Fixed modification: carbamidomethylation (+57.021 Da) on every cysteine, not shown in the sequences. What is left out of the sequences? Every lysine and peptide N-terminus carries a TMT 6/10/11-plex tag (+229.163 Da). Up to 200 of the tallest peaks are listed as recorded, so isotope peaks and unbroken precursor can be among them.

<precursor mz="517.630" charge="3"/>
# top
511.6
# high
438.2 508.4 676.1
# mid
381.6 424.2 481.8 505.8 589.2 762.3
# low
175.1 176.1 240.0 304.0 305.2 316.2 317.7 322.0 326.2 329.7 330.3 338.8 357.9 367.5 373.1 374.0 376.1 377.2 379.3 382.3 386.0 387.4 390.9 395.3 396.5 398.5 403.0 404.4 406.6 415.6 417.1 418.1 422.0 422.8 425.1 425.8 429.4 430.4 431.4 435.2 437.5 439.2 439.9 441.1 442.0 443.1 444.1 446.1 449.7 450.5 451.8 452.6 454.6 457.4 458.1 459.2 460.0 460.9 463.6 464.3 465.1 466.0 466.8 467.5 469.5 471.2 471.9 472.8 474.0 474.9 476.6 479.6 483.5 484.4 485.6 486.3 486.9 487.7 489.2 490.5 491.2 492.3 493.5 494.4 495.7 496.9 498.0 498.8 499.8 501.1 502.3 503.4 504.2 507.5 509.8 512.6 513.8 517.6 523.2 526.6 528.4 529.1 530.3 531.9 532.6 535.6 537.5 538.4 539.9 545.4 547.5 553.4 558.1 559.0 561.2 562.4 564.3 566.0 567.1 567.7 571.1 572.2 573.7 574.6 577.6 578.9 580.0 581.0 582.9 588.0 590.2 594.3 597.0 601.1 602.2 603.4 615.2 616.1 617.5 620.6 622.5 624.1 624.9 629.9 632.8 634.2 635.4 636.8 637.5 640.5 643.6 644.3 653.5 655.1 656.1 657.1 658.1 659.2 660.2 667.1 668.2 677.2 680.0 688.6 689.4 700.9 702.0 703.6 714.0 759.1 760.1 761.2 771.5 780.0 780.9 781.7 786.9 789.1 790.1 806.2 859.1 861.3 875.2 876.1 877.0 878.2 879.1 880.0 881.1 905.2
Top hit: IYQQLSATLER (confidence 99%)
Modified residues: only the fixed ones
Calculated mass: 1549.8667 Da
Share of listed intensity explained: 51%
Protein's organism: Mus musculus
Precursor neutral mass: 1549.868 Da
Peak annotations: 175.1 y1, 304.0 y2, 381.6 b4^2+, 417.1 y3, 418.1 y3 isotope, 438.2 b5^2+, 459.2 y8^2+, 481.8 b6^2+, 501.1 y4-NH3, 508.4 b7-H2O^2+, 511.6 p-H2O^3+, 523.2 y9^2+, 567.7 b8^2+, 589.2 y5, 590.2 y5 isotope, 676.1 y6, 677.2 y6 isotope, 762.3 b4

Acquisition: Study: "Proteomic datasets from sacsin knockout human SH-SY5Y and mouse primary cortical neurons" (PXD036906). The sample was prepared from Mus musculus. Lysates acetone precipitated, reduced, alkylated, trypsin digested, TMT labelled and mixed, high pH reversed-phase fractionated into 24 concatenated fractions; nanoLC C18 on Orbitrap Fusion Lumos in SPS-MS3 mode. Enzyme used for proteolysis: trypsin. The experiment used CID for fragmentation. Expect fragment mass errors of up to 0.5 m/z.